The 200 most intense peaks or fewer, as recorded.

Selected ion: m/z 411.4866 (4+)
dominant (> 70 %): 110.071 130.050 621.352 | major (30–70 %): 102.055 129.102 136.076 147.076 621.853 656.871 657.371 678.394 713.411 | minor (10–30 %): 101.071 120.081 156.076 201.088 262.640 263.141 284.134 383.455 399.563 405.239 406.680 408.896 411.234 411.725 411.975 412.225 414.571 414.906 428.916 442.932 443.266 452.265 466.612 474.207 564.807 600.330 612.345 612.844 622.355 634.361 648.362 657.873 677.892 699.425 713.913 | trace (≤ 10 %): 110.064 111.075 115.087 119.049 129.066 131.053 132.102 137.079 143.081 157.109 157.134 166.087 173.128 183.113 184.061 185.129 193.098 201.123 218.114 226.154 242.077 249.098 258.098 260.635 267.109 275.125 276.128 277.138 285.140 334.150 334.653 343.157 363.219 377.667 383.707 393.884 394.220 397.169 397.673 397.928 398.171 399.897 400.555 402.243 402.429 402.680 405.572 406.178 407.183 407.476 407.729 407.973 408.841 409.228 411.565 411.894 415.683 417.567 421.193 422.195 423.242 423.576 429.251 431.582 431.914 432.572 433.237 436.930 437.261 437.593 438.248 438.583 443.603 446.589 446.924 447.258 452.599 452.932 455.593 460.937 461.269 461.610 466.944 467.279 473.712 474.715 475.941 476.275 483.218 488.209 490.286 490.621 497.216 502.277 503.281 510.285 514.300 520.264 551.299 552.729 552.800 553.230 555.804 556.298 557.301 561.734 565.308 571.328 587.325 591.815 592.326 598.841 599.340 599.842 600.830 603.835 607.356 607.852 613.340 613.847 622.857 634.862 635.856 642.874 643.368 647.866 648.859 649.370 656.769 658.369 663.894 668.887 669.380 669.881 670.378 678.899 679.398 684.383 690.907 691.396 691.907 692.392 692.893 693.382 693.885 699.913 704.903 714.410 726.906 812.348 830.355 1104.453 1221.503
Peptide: KARNTKKEGDLIAAQ
Estimated confidence: 99%
Could also be: none found
Modifications: none; Elemental formula: C69H123N23O23; Precursor mass error: +0.7 ppm; Intensity explained: 37%; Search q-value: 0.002; Species: Homo sapiens; Observed mass: 1641.917 Da; Specificity: one end was not made by the enzyme; Residues the ladder does not order: K1-N4, K7-D10
Annotation:
m/z 101.07: imm(Q)
m/z 102.06: imm(E)
m/z 129.07: y1-H2O
m/z 130.05: y1-NH3
m/z 131.05: y1-NH3 13C
m/z 147.08: y1
m/z 183.11: b2-NH3
m/z 201.09: y2-NH3
m/z 218.11: y2
m/z 414.57: b11 3+
m/z 414.91: b11 3+ 13C
m/z 452.27: b12 3+
m/z 452.60: b12 3+ 13C
m/z 452.93: b12 3+ 13C2
m/z 475.94: b13 3+
m/z 476.28: b13 3+ 13C
m/z 555.80: b10-H2O 2+
m/z 556.30: b10-NH3 2+
m/z 564.81: b10 2+
m/z 565.31: b10 2+ 13C
m/z 571.33: b5
m/z 587.33: y11 2+
m/z 612.84: b11-NH3 2+
m/z 613.34: b11-NH3 2+ 13C
m/z 613.85: b11-NH3 2+ 13C2
m/z 621.35: b11 2+
m/z 621.85: b11 2+ 13C
m/z 622.36: b11 2+ 13C2
m/z 622.86: b11 2+ 13C3
m/z 668.89: b12-H2O 2+
m/z 669.38: b12-NH3 2+
m/z 669.88: b12-NH3 2+ 13C
m/z 670.38: b12-NH3 2+ 13C2
m/z 677.89: b12 2+
m/z 678.39: b12 2+ 13C
m/z 678.90: b12 2+ 13C2
m/z 679.40: b12 2+ 13C3
m/z 699.43: b6
m/z 704.90: b13-NH3 2+
m/z 713.41: b13 2+
m/z 713.91: b13 2+ 13C
m/z 714.41: b13 2+ 13C2

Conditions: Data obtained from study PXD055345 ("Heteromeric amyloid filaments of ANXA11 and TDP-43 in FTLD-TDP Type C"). The sample was obtained from Homo sapiens. Peptides were produced with chymotrypsin as the protease. Mass spectrometer: Q Exactive Plus. Fragmentation method: HCD.